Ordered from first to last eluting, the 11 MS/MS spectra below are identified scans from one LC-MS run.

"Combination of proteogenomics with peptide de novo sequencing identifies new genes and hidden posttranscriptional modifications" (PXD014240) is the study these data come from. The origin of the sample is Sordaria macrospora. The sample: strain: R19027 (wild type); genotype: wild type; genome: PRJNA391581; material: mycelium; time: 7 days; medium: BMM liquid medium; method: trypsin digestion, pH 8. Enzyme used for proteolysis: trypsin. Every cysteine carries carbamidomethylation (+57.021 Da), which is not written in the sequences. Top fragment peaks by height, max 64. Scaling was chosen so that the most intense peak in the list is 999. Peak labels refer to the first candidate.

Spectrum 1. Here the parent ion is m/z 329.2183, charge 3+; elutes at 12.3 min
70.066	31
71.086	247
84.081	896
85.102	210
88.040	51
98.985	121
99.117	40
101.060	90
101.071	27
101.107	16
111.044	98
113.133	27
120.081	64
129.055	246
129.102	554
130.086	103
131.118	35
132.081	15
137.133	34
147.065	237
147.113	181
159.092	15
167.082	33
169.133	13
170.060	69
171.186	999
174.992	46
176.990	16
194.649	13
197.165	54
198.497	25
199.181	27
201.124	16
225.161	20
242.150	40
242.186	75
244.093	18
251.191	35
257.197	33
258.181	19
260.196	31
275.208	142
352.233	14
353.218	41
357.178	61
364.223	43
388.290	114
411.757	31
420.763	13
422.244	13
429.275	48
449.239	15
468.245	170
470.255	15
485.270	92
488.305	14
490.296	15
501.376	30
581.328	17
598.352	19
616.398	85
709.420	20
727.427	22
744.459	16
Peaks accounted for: {"K-NH3 immonium": 84.081, "D immonium": 88.040, "Q immonium": 101.071, "a1+": 101.107, "y1-H2O+": 129.102, "y1-NH3+": 130.086, "y1+": 147.113, "y3++": 194.649, "b2-NH3+": 225.161, "b2+": 242.186, "y4++": 251.191, "y2-H2O+": 257.197, "y2-NH3+": 258.181, "y2+": 275.208, "b3-H2O+": 352.233, "b3-NH3+": 353.218, "LQD internal": 357.178, "y6-NH3++": 364.223, "y3+": 388.290, "b7-NH3++": 411.757, "y7-NH3++": 420.763, "y7++": 429.275, "b4-NH3+": 468.245, "b4+": 485.270, "y4+": 501.376, "b5-NH3+": 581.328, "b5+": 598.352, "y5+": 616.398, "y6-NH3+": 727.427, "y6+": 744.459}
Putative peptide: KLQDLIKK
Probability correct: 99%
Elemental formula: C45H84N12O12
Calculated mass: 984.6332 Da
Explained intensity: 50%

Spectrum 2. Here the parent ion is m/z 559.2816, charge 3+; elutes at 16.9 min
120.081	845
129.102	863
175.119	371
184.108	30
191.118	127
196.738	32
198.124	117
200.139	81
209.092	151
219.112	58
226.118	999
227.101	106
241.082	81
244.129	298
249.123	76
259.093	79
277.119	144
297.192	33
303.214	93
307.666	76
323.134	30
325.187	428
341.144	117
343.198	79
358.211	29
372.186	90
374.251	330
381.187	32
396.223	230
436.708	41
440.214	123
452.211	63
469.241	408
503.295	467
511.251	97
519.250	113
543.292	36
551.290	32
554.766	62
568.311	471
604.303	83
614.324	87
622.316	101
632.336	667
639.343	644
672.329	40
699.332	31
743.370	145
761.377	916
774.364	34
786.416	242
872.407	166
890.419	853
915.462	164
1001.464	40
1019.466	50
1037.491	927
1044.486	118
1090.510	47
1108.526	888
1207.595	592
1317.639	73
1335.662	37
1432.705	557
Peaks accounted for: {"F immonium": 120.081, "y1+": 175.119, "AF-CO internal": 191.118, "AK internal": 200.139, "AF internal": 219.112, "b2-H2O+": 226.118, "b2-NH3+": 227.101, "EE-H2O internal": 241.082, "b2+": 244.129, "FE-CO internal": 249.123, "EE internal": 259.093, "FE internal": 277.119, "y2+": 303.214, "y5-H2O++": 307.666, "PQV internal": 325.187, "DPQ internal": 341.144, "y6-H2O++": 372.186, "y3+": 374.251, "y6++": 381.187, "PQVA internal": 396.223, "y7-H2O++": 436.708, "DPQV internal": 440.214, "b4-NH3+": 452.211, "b4+": 469.241, "y4+": 503.295, "y8++": 519.250, "PQVAF internal": 543.292, "b5-NH3+": 551.290, "y9++": 554.766, "b5+": 568.311, "y10++": 604.303, "y5-H2O+": 614.324, "b6-NH3+": 622.316, "y5+": 632.336, "b6+": 639.343, "y6-H2O+": 743.370, "y6+": 761.377, "y13++": 774.364, "b7+": 786.416, "y7-H2O+": 872.407, "y7+": 890.419, "b8+": 915.462, "y8-H2O+": 1019.466, "y8+": 1037.491, "b9+": 1044.486, "y9-H2O+": 1090.510, "y9+": 1108.526, "y10+": 1207.595, "y11-H2O+": 1317.639, "y11+": 1335.662, "y12+": 1432.705}
Putative peptide: KDPQVAFEEEEAKR
Probability correct: 99%
Elemental formula: C72H114N20O26
Calculated mass: 1674.8213 Da
Explained intensity: 90%

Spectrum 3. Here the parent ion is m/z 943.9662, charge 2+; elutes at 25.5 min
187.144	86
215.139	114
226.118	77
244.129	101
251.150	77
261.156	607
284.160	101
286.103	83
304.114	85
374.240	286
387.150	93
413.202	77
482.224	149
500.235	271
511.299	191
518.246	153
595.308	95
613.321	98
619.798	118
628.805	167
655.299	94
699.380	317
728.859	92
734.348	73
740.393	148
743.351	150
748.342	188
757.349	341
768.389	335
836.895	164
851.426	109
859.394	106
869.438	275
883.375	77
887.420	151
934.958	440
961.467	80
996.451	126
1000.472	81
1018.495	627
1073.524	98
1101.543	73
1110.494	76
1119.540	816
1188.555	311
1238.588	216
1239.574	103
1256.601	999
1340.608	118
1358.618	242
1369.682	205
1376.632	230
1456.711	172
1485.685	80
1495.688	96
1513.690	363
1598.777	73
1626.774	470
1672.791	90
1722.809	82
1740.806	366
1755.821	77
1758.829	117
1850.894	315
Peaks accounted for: {"a2+": 187.144, "b2+": 215.139, "y2-NH3+": 244.129, "IH internal": 251.150, "y2+": 261.156, "b3-H2O+": 284.160, "SES-H2O internal": 286.103, "SES internal": 304.114, "y3+": 374.240, "b4-H2O+": 413.202, "b5-H2O+": 500.235, "y4+": 511.299, "b5+": 518.246, "b6-H2O+": 613.321, "y11-H2O++": 619.798, "y11++": 628.805, "y6+": 699.380, "y13++": 728.859, "a7+": 740.393, "b14-H2O++": 748.342, "b14++": 757.349, "b7+": 768.389, "y15++": 836.895, "b8-H2O+": 851.426, "b8+": 869.438, "y16++": 887.420, "precursor-H2O++": 934.958, "y8+": 961.467, "y9+": 1018.495, "b10+": 1073.524, "y10-H2O+": 1101.543, "y10+": 1119.540, "b11+": 1188.555, "y11-H2O+": 1238.588, "y11-NH3+": 1239.574, "y11+": 1256.601, "b13-H2O+": 1358.618, "y12+": 1369.682, "b13+": 1376.632, "y13+": 1456.711, "b14-H2O+": 1495.688, "b14+": 1513.690, "a15+": 1598.777, "b15+": 1626.774, "y15+": 1672.791, "b16-H2O+": 1722.809, "b16+": 1740.806, "y16-H2O+": 1755.821}
Putative peptide: ITSESIHTGFDSTHINK
Probability correct: 99%
Elemental formula: C81H127N23O29
Calculated mass: 1885.9170 Da
Explained intensity: 86%

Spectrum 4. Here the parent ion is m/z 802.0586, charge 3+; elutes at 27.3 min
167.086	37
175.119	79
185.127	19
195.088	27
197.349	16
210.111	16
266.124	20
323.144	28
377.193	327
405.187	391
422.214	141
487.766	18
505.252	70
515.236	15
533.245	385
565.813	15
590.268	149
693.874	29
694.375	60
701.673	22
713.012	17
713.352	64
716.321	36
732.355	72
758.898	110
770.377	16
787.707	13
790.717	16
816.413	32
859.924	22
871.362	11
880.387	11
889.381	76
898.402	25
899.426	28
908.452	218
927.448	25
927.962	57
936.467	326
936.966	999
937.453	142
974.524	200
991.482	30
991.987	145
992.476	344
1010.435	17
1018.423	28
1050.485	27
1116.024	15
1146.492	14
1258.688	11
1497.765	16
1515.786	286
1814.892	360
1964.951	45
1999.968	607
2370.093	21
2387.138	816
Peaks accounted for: {"y1+": 175.119, "GH internal": 195.088, "HQ internal": 266.124, "GHQ internal": 323.144, "a4+": 377.193, "b4+": 405.187, "VGHQ internal": 422.214, "y10++": 487.766, "a5+": 505.252, "b5-H2O+": 515.236, "b5+": 533.245, "y11++": 565.813, "b6+": 590.268, "y13++": 693.874, "y20+++": 713.012, "b9-H2O+": 871.362, "b9+": 889.381, "y17-NH3++": 899.426, "y18-NH3++": 927.962, "y18++": 936.467, "y10+": 974.524, "y19-H2O++": 991.482, "y19-NH3++": 991.987, "b10+": 1018.423, "b21-NH3++": 1050.485, "b11+": 1146.492, "y12+": 1258.688, "y14-H2O+": 1497.765, "y14+": 1515.786, "y17+": 1814.892, "y19+": 1999.968}
Putative peptide: [Gln->pyro-Glu]-QVGHQGPSDEQQRPGSSISGTIR
Probability correct: 90%
Elemental formula: C98H158N34O37
Calculated mass: 2403.1527 Da
Explained intensity: 55%

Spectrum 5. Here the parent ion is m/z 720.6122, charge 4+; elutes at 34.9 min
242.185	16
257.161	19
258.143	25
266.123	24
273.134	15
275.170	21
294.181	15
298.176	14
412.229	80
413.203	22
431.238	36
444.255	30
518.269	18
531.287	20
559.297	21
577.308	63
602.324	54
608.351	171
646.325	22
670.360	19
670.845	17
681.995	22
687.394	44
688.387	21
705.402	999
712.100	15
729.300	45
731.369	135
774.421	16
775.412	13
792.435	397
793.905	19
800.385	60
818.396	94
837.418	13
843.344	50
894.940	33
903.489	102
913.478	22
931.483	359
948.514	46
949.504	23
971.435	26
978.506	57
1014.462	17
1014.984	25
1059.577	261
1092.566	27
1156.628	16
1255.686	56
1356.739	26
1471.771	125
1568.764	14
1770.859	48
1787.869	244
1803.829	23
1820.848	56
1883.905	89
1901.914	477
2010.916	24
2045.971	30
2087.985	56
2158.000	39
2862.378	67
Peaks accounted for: {"LK internal": 242.185, "y2-H2O+": 257.161, "y2-NH3+": 258.143, "HQ internal": 266.123, "y2+": 275.170, "PPV internal": 294.181, "PVT internal": 298.176, "y3+": 412.229, "PVTD internal": 413.203, "PPVH internal": 431.238, "b4+": 444.255, "b5+": 531.287, "PPVHQ internal": 559.297, "b6+": 602.324, "y5+": 608.351, "b13-NH3++": 670.360, "y6+": 705.402, "b7+": 731.369, "y7-H2O+": 774.421, "y7-NH3+": 775.412, "y7+": 792.435, "b8-H2O+": 800.385, "b8+": 818.396, "a9+": 903.489, "b9-H2O+": 913.478, "b9+": 931.483, "y8+": 978.506, "b10+": 1059.577, "b11+": 1156.628, "b12+": 1255.686, "b13+": 1356.739, "b14+": 1471.771, "b17-NH3+": 1770.859, "b17+": 1787.869, "y16-NH3+": 1803.829, "y16+": 1820.848, "b18-H2O+": 1883.905, "b18+": 1901.914, "b19+": 2087.985, "b20-NH3+": 2158.000}
Putative peptide: RTSVSAESLKPVTDNSDNWSPPVHQK
Probability correct: 99%
Elemental formula: C123H195N37O43
Calculated mass: 2878.4209 Da
Explained intensity: 86%

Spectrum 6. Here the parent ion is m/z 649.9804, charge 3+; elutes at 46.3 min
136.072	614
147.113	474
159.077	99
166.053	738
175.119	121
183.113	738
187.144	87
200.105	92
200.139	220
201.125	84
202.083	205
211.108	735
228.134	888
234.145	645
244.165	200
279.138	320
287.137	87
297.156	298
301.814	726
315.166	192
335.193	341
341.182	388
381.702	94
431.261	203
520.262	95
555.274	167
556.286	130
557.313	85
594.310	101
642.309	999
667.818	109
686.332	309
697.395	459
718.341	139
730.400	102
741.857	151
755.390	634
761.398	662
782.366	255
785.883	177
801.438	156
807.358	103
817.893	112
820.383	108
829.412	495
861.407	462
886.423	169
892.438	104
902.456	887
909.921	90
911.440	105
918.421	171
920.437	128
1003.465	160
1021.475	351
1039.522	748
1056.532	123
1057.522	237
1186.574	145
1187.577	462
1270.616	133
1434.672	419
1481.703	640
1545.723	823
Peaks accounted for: {"y1+": 147.113, "SA internal": 159.077, "IS-H2O internal": 183.113, "AQ internal": 200.105, "a2+": 200.139, "IS internal": 201.125, "NS internal": 202.083, "b2-NH3+": 211.108, "b2+": 228.134, "y2+": 234.145, "b3-H2O+": 297.156, "b3+": 315.166, "y3+": 335.193, "y9++": 520.262, "y5+": 555.274, "y6+": 642.309, "y7+": 755.390, "b14++": 807.358, "y8+": 902.456, "y9+": 1039.522, "y10+": 1186.574, "y12+": 1434.672, "y13-NH3+": 1545.723}
Putative peptide: LNSAQTM[Oxidation]FHFISGYTSK
Probability correct: 99%
Elemental formula: C87H130N22O27S
Calculated mass: 1946.9196 Da
Explained intensity: 49%

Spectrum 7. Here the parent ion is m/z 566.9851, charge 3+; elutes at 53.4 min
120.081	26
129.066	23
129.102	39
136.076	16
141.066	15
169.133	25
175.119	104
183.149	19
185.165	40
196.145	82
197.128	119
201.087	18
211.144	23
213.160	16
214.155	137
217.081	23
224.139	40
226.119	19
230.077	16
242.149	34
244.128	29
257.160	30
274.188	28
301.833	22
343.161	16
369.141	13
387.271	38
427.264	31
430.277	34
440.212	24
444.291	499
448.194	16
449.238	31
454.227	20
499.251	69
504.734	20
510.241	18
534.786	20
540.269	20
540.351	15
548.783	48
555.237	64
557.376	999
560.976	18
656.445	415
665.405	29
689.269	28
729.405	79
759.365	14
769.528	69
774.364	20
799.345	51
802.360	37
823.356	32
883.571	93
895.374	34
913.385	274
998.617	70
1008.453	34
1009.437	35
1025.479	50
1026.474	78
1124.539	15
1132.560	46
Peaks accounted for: {"y1+": 175.119, "LV-CO internal": 185.165, "LV internal": 213.160, "a2+": 214.155, "SE internal": 217.081, "b2-H2O+": 224.139, "DN internal": 230.077, "b2+": 242.149, "DK internal": 244.128, "y2-NH3+": 257.160, "y2+": 274.188, "DNL internal": 343.161, "y3+": 387.271, "y4-NH3+": 427.264, "b4-H2O+": 440.212, "y4+": 444.291, "y5-NH3+": 540.351, "b5-H2O+": 555.237, "y5+": 557.376, "precursor-H2O+++": 560.976, "y6+": 656.445, "y13++": 729.405, "y7+": 769.528, "b7-NH3+": 799.345, "y8+": 883.571, "b8-NH3+": 913.385, "b9-H2O+": 1025.479, "b9-NH3+": 1026.474}
Putative peptide: QLSEDKDNLVIGLVR
Probability correct: 99%
Elemental formula: C73H127N21O25
Calculated mass: 1697.9312 Da
Explained intensity: 74%

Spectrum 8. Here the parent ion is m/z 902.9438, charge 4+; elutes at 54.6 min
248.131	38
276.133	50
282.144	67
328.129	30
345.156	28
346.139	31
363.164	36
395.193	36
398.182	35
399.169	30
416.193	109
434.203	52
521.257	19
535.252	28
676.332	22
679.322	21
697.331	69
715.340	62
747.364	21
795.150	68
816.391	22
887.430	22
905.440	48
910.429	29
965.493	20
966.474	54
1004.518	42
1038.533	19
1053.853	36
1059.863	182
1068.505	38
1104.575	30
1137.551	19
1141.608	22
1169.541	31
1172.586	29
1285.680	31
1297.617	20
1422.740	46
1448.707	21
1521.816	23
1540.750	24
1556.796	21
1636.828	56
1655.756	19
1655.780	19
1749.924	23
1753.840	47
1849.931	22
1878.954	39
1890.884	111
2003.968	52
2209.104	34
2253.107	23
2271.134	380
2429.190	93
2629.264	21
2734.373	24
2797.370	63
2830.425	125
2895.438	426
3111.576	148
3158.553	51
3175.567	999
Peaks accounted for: {"b2+": 276.133, "PPS internal": 282.144, "b3-H2O+": 345.156, "b3-NH3+": 346.139, "b3+": 363.164, "PPAE internal": 395.193, "b4-H2O+": 416.193, "b4+": 434.203, "y5+": 521.257, "b7-H2O+": 697.331, "b7+": 715.340, "y9+": 910.429, "y29+++": 965.493, "y11+": 1068.505, "y12+": 1169.541, "y13+": 1297.617, "y17+": 1753.840, "y18+": 1890.884, "y19+": 2003.968, "y22-H2O+": 2253.107, "y22+": 2271.134, "y24+": 2429.190, "y26+": 2629.264, "y28+": 2797.370, "y29-CH4SO+": 2830.425, "y32-CH4SO+": 3111.576, "y32-NH3+": 3158.553, "y32+": 3175.567}
Putative peptide: QFSAPPSPPAEASAPAVIHVDIEQTGTGGM[Oxidation]KGTSEK
Probability correct: 90%
Elemental formula: C155H246N42O55S
Calculated mass: 3607.7464 Da
Explained intensity: 63%

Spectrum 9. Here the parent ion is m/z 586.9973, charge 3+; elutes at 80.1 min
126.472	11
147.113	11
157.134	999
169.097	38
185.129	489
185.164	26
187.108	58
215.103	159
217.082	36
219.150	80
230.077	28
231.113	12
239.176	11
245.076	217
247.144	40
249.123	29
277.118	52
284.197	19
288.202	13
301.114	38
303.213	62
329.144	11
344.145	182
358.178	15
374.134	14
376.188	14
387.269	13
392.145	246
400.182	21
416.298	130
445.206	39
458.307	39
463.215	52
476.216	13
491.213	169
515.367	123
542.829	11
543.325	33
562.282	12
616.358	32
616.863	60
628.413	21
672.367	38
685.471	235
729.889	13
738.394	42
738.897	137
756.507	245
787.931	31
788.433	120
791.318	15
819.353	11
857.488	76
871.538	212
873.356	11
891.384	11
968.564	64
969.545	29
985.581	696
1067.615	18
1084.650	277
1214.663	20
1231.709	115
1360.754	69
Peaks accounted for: {"y1+": 147.113, "a2+": 157.134, "b2+": 185.129, "VD-CO internal": 187.108, "VD internal": 215.103, "DE-CO internal": 217.082, "FV-CO internal": 219.150, "ND internal": 230.077, "DE internal": 245.076, "FV internal": 247.144, "EF-CO internal": 249.123, "EF internal": 277.118, "b3+": 284.197, "NDA internal": 301.114, "y2+": 303.213, "VND internal": 329.144, "VDE internal": 344.145, "EFV-H2O internal": 358.178, "DEF-H2O internal": 374.134, "EFV internal": 376.188, "DEF internal": 392.145, "VNDA internal": 400.182, "y3+": 416.298, "FVND internal": 476.216, "VDEF internal": 491.213, "y4+": 515.367, "y10++": 542.829, "y11++": 616.358, "y12-NH3++": 672.367, "y6+": 685.471, "y13-NH3++": 729.889, "y13++": 738.394, "y7+": 756.507, "y14++": 787.931, "y8+": 871.538, "y9-NH3+": 968.564, "y9+": 985.581, "y10-NH3+": 1067.615, "y10+": 1084.650, "y11+": 1231.709, "y12+": 1360.754}
Putative peptide: AIVDEFVNDAVAVIRK
Probability correct: 99%
Elemental formula: C79H131N21O24
Calculated mass: 1757.9676 Da
Explained intensity: 87%

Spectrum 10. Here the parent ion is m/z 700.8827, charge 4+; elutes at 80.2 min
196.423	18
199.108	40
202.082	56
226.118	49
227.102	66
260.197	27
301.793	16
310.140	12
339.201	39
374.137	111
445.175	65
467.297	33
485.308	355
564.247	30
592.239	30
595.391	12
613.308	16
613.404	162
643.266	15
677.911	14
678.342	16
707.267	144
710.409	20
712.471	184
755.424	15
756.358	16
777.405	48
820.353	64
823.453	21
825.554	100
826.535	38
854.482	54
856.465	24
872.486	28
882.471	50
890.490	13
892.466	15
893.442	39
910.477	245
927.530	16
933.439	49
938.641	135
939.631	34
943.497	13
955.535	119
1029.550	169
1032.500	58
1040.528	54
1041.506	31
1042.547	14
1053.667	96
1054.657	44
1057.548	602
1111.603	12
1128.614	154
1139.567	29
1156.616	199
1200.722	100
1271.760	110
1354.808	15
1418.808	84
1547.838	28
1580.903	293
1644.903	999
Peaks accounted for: {"PE-CO internal": 199.108, "b2+": 202.082, "PQ internal": 226.118, "PE internal": 227.102, "y2+": 260.197, "PQI internal": 339.201, "PEM[Oxidation] internal": 374.137, "PEM[Oxidation]A internal": 445.175, "y4-H2O+": 467.297, "y4+": 485.308, "b6+": 613.308, "y5+": 613.404, "PEM[Oxidation]AFD internal": 707.267, "y6+": 712.471, "y7+": 825.554, "y15++": 872.486, "b9-H2O+": 892.466, "b9-NH3+": 893.442, "b9+": 910.477, "y8+": 938.641, "a10+": 1029.550, "b10-NH3+": 1040.528, "y9+": 1053.667, "b10+": 1057.548, "a11+": 1128.614, "b11+": 1156.616, "y10+": 1200.722, "y11+": 1271.760, "y12-CH4SO+": 1354.808, "y12+": 1418.808, "y13+": 1547.838, "y14-CH4SO+": 1580.903, "y14+": 1644.903}
Putative peptide: NSTGPRPSLFVPEM[Oxidation]AFDLLVKPQIK
Probability correct: 99%
Elemental formula: C128H206N32O36S
Calculated mass: 2799.4993 Da
Explained intensity: 84%

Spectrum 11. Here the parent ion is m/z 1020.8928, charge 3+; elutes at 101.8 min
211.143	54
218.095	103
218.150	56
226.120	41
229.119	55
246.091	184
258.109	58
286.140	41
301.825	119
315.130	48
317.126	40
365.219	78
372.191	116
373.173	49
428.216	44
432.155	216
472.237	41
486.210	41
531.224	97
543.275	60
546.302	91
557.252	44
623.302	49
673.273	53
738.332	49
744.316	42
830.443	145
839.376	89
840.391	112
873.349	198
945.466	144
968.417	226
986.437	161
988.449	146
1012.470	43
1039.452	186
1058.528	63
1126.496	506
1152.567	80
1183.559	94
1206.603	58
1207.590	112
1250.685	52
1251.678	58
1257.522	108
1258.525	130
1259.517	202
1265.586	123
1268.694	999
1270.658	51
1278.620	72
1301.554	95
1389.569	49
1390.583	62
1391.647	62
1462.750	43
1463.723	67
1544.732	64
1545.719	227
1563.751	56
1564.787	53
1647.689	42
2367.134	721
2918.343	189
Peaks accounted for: {"b3-H2O+": 226.120, "LDG internal": 286.140, "b4+": 373.173, "b5+": 472.237, "b6+": 543.275, "y5+": 546.302, "y8+": 830.443, "y9+": 945.466, "b13+": 1250.685, "y12-NH3+": 1251.678, "y12+": 1268.694}
Putative peptide: GSVEVAPIVTPVTDITNVPLLDGVQGTNVR
Probability correct: 90%
Elemental formula: C134H226N36O45
Calculated mass: 3059.6503 Da
Explained intensity: 22%